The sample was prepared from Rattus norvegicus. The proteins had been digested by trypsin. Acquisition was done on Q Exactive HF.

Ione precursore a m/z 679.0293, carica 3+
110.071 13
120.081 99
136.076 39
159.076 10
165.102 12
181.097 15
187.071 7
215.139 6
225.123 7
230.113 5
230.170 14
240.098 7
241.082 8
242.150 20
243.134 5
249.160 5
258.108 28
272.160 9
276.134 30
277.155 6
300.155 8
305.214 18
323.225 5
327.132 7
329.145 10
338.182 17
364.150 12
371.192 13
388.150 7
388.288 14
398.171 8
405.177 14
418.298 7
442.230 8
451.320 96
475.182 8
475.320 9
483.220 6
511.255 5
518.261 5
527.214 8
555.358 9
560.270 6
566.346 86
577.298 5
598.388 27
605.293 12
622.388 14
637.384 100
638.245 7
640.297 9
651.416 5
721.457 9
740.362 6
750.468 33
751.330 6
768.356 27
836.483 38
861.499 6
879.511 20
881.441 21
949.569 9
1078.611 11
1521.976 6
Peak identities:
y1: 451.320
y2: 566.346
y3: 637.384
y4: 750.468
y5: 879.511
b2: 242.150
b3: 371.192
b4: 442.230
b5: 605.293
b6: 768.356
b7: 881.441
y5-H2O: 861.499
b2-NH3: 225.123
b6-NH3: 751.330
a5: 577.298
a6: 740.362
int(AD-CO): 159.076
int(AD): 187.071
int(EL-CO): 215.139
int(QE-CO): 230.113
int(QE-H2O): 240.098
int(EL): 243.134
int(YI-CO): 249.160
int(QE): 258.108
int(FQ): 276.134
int(YI): 277.155
int(LAD): 300.155
int(YY): 327.132
int(QEA): 329.145
int(EAY): 364.150
int(AYY): 398.171
int(FQE): 405.177
int(AYYI): 511.255
int(IFQE): 518.261
int(EAYY): 527.214
imm. F: 120.081
imm. Y: 136.076
cleaved tag: 305.214
Interpretation: LQEAYYIFQELADK(tmtpro)
Estimated confidence: almost certain
Modifications: a TMTpro tag on K14
Elemental formula: C89[13C]7H144N18[15N]2O28
Error: +1.3 ppm
Share of listed intensity explained: 73%
Bonds covered: 11 of 13
Residues whose order the peaks leave open: L1-Q2, F8-Q9